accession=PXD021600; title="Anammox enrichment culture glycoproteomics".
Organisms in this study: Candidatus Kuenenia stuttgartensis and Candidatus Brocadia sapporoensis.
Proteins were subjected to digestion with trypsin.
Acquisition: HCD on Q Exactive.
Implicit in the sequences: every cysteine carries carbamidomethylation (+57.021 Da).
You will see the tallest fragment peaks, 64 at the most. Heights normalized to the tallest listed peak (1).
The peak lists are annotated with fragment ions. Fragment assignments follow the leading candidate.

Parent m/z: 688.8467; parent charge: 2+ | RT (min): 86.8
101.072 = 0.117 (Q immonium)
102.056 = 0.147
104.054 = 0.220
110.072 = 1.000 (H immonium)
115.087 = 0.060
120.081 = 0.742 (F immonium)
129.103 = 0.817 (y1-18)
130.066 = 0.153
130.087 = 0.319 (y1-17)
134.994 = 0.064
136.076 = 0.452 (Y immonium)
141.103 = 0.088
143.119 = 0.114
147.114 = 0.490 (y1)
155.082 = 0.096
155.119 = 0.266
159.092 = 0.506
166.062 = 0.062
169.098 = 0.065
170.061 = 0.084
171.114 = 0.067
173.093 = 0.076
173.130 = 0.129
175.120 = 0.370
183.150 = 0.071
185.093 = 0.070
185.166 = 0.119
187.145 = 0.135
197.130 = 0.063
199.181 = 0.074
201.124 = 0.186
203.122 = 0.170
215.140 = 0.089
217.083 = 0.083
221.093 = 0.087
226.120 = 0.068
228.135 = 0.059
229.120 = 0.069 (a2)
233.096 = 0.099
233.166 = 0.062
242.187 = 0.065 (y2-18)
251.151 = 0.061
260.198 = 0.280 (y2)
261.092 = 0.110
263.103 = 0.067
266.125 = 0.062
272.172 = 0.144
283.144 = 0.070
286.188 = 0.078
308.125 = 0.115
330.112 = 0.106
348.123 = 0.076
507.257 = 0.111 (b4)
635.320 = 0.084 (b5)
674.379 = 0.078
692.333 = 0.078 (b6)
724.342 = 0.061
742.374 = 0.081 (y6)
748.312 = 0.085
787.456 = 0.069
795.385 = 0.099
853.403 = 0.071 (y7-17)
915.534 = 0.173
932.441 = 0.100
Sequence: [Formyl]-IDIHQGYFDLK - possible